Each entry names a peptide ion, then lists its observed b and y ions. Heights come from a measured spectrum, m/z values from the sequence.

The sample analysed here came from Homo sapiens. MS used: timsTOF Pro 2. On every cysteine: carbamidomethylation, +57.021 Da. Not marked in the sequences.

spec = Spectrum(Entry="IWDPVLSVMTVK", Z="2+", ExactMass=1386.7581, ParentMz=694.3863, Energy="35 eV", peakList=[
    (478.269, 10000, "y_4"),
    (415.198, 8257, "b_3"),
    (777.454, 6743, "y_7"),
    (300.171, 4534, "b_2"),
    (876.522, 3140, "y_8"),
    (1088.602, 2441, "y_10"),
    (347.229, 2325, "y_3"),
    (611.319, 1279, "b_5"),
    (973.575, 1279, "y_9")
])

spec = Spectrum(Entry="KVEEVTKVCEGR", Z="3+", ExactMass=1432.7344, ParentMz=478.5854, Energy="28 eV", peakList=[
    (521.214, 10000, "y_4"),
    (620.282, 8271, "y_5"),
    (474.750, 4604, "y_8++"),
    (357.213, 4172, "b_3"),
    (361.183, 4102, "y_3"),
    (603.793, 3740, "y_10++"),
    (425.216, 3669, "y_7++"),
    (849.425, 3525, "y_7"),
    (814.467, 3311, "b_7"),
    (653.327, 2734, "y_11++"),
    (374.692, 2446, "y_6++"),
    (686.372, 2374, "b_6"),
    (539.271, 2302, "y_9++"),
    (310.645, 2158, "y_5++"),
    (486.256, 1798, "b_4"),
    (585.324, 1583, "b_5"),
    (748.377, 935, "y_6"),
    (1206.578, 863, "y_10"),
    (948.493, 792, "y_8")
])

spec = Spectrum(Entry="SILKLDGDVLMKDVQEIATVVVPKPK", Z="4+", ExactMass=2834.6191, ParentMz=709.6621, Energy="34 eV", peakList=[
    (667.450, 10000, "y_6"),
    (469.313, 8081, "y_4"),
    (985.037, 4436, "b_18++"),
    (568.382, 4106, "y_5"),
    (469.805, 3906, "y_9++"),
    (867.566, 3840, "y_8"),
    (766.519, 3774, "y_7"),
    (938.603, 3511, "y_9"),
    (593.331, 3245, "b_11++"),
    (383.763, 3113, "y_7++"),
    (372.261, 2781, "y_3"),
    (949.519, 2781, "b_17++"),
    (1313.750, 2318, "b_12"),
    (714.892, 2185, "b_13++"),
    (442.302, 1788, "b_4"),
    (941.530, 1788, "b_9"),
    (1054.614, 1655, "b_10"),
    (555.386, 1589, "b_5"),
    (828.455, 1589, "b_15++"),
    (670.413, 1523, "b_6"),
    (842.462, 1523, "b_8"),
    (892.977, 1458, "b_16++"),
    (244.166, 861, "y_2"),
    (590.869, 795, "y_11++"),
    (1185.655, 795, "b_11"),
    (727.435, 729, "b_7")
])

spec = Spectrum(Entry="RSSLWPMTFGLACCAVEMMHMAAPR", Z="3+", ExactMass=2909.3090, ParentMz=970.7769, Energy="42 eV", peakList=[
    (582.287, 10000, "b_10++"),
    (638.829, 6050, "b_11++"),
    (444.257, 5127, "b_4"),
    (1073.469, 4958, "y_9"),
    (630.336, 4119, "b_5"),
    (1243.574, 4119, "y_11"),
    (537.238, 3865, "y_9++"),
    (782.322, 3696, "y_13++"),
    (813.386, 3613, "y_7"),
    (341.676, 3276, "y_6++"),
    (1106.545, 2856, "b_9"),
    (407.197, 2269, "y_7++"),
    (545.286, 2017, "y_5"),
    (622.291, 1848, "y_11++"),
    (959.477, 1848, "b_8"),
    (1049.473, 1681, "b_18++"),
    (1163.567, 1681, "b_10"),
    (682.345, 1177, "y_6"),
    (1172.537, 1177, "y_10"),
    (674.348, 1008, "b_12++"),
    (1284.561, 924, "b_22++"),
    (414.246, 840, "y_4")
])

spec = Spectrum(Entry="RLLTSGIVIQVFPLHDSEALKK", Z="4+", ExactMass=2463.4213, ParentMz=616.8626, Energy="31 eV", peakList=[
    (628.378, 10000, "b_6"),
    (840.530, 8374, "b_8"),
    (569.317, 7500, "y_10++"),
    (927.489, 7500, "y_8"),
    (741.462, 6123, "b_7"),
    (1137.626, 5498, "y_10"),
    (571.356, 4250, "b_5"),
    (642.851, 3501, "y_11++"),
    (484.324, 3374, "b_4"),
    (756.414, 3000, "y_13++"),
    (675.404, 2876, "y_6"),
    (692.385, 2876, "y_12++")
])

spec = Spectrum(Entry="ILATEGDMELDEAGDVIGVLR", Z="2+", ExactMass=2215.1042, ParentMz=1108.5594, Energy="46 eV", peakList=[
    (444.293, 10000, "y_4"),
    (899.531, 8887, "y_9"),
    (700.351, 8252, "b_7"),
    (399.260, 7144, "b_4"),
    (831.392, 6826, "b_8"),
    (1188.545, 6191, "b_11"),
    (1256.684, 4443, "y_12"),
    (1445.646, 4285, "b_14"),
    (557.377, 3809, "y_5"),
    (1143.600, 3809, "y_11"),
    (771.472, 3650, "y_7"),
    (1317.588, 3333, "b_12"),
    (1073.518, 1904, "b_10"),
    (828.494, 1587, "y_8"),
    (960.434, 1587, "b_9"),
    (1516.768, 1587, "y_14")
])

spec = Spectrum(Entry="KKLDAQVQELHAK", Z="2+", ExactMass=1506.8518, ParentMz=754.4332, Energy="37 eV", peakList=[
    (725.394, 10000, "y_6"),
    (824.462, 9155, "y_7"),
    (355.209, 8730, "y_3"),
    (485.308, 8027, "b_4"),
    (468.293, 7607, "y_4"),
    (1251.669, 6899, "y_11"),
    (952.521, 5635, "y_8"),
    (370.281, 5352, "b_3"),
    (556.345, 5352, "b_5"),
    (597.336, 4084, "y_5"),
    (1040.573, 3662, "b_9"),
    (1138.585, 3521, "y_10"),
    (1379.764, 3521, "y_12"),
    (1023.558, 2817, "y_9"),
    (684.404, 1549, "b_6"),
    (783.472, 1549, "b_7"),
    (1153.658, 1549, "b_10"),
    (1290.716, 1549, "b_11")
])

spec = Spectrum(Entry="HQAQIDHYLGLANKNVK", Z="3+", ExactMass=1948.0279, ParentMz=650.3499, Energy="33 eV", peakList=[
    (415.699, 10000, "b_7++"),
    (674.344, 9341, "b_12++"),
    (628.859, 7031, "y_11++"),
    (693.331, 6924, "b_6"),
    (582.283, 5166, "b_10++"),
    (497.230, 5054, "b_8++"),
    (478.798, 4834, "y_9++"),
    (843.505, 4724, "y_8"),
    (993.454, 4175, "b_8"),
    (560.330, 4065, "y_10++"),
    (638.825, 3955, "b_11++"),
    (806.944, 3955, "y_14++"),
    (553.773, 3845, "b_9++"),
    (956.589, 3735, "y_9"),
    (842.462, 3076, "y_15++"),
    (337.162, 2747, "b_3"),
    (686.373, 2637, "y_12++"),
    (266.125, 2527, "b_2"),
    (1119.652, 1428, "y_10"),
    (602.362, 1318, "y_5"),
    (360.224, 1208, "y_3"),
    (786.483, 1099, "y_7"),
    (830.390, 1099, "b_7")
])

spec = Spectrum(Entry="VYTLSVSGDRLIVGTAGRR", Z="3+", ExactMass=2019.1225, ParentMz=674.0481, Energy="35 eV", peakList=[
    (549.846, 10000, "y_10++"),
    (263.139, 7583, "b_2"),
    (772.437, 7471, "y_15++"),
    (364.187, 6045, "b_3"),
    (961.034, 5825, "y_18++"),
    (635.871, 5493, "y_12++"),
    (879.503, 5493, "y_17++"),
    (560.326, 4065, "y_5"),
    (828.979, 4065, "y_16++"),
    (679.387, 3296, "y_13++"),
    (829.500, 2307, "y_8")
])

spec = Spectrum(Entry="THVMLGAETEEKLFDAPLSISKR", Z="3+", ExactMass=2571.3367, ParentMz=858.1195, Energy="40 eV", peakList=[
    (436.272, 10000, "y_8++"),
    (1118.088, 9536, "y_20++"),
    (469.223, 7793, "b_4"),
    (996.026, 6162, "y_18++"),
    (1133.631, 5815, "y_10"),
    (1246.715, 5581, "y_11"),
    (800.499, 5234, "y_7"),
    (338.182, 4651, "b_3"),
    (590.362, 2908, "y_5"),
    (710.365, 2908, "b_7"),
    (639.328, 2791, "b_6"),
    (400.753, 2673, "y_7++"),
    (720.364, 2559, "b_13++"),
    (940.456, 2559, "b_9"),
    (871.536, 2441, "y_8"),
    (967.515, 2441, "y_17++"),
    (986.563, 2441, "y_9"),
    (582.307, 1744, "b_5"),
    (1167.622, 1163, "y_21++")
])

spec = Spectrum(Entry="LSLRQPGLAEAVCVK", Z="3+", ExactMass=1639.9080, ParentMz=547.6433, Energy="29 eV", peakList=[
    (406.212, 10000, "y_3"),
    (865.525, 7456, "b_8"),
    (505.280, 7183, "y_4"),
    (470.309, 6001, "b_4"),
    (1043.555, 5728, "y_10"),
    (664.361, 5181, "y_12++"),
    (720.903, 4819, "y_13++"),
    (299.687, 4546, "b_5++"),
    (705.360, 3364, "y_6"),
    (764.419, 3364, "y_14++"),
    (598.367, 3000, "b_5"),
    (889.481, 3000, "y_8"),
    (576.317, 2546, "y_5"),
    (568.825, 2455, "b_11++"),
    (936.562, 2273, "b_9"),
    (752.441, 2091, "b_7"),
    (522.281, 1909, "y_10++"),
    (533.306, 1909, "b_10++"),
    (747.909, 909, "b_14++"),
    (776.397, 909, "y_7")
])

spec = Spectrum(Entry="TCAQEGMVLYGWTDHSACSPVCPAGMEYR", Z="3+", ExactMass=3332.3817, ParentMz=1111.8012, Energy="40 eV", peakList=[
    (333.123, 10000, "b_3"),
    (1077.938, 8140, "b_19++"),
    (1278.559, 6860, "y_22++"),
    (590.268, 6626, "y_10++"),
    (655.287, 6626, "y_5"),
    (1172.483, 6514, "y_20++"),
    (1090.951, 5581, "y_19++"),
    (877.354, 5464, "b_8"),
    (1229.025, 4883, "y_21++"),
    (1082.476, 4768, "y_9"),
    (983.407, 4651, "y_8"),
    (1372.590, 3953, "y_24++"),
    (778.286, 3372, "b_7"),
    (1062.440, 3372, "y_18++"),
    (1426.591, 3257, "y_12"),
    (990.438, 3140, "b_9"),
    (492.207, 3022, "y_8++"),
    (1536.659, 3022, "y_27++"),
    (1153.502, 2791, "b_10"),
    (1266.561, 2791, "y_11"),
    (590.224, 2325, "b_5"),
    (1396.602, 2325, "b_12"),
    (823.377, 1628, "y_7"),
    (461.181, 1395, "b_4"),
    (1437.111, 1395, "y_25++"),
    (633.784, 1279, "y_11++"),
    (1175.998, 1163, "b_21++"),
    (1179.529, 1163, "y_10"),
    (1497.650, 1163, "b_13"),
    (1498.611, 1163, "b_27++")
])

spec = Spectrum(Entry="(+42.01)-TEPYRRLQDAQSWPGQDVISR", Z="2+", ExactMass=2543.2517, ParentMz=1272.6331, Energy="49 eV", peakList=[
    (1272.633, 10000, "y_11"),
    (689.325, 4226, "b_5"),
    (717.389, 2268, "y_6"),
    (1487.724, 1031, "b_12")
])

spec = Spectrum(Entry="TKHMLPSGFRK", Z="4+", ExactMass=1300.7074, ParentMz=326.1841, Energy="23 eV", peakList=[
    (498.249, 10000, "b_4"),
    (507.304, 10000, "y_4"),
    (367.209, 8887, "b_3"),
    (500.258, 8335, "b_9++"),
    (306.170, 6113, "b_5++"),
    (594.336, 4075, "y_5"),
    (691.389, 2037, "y_6")
])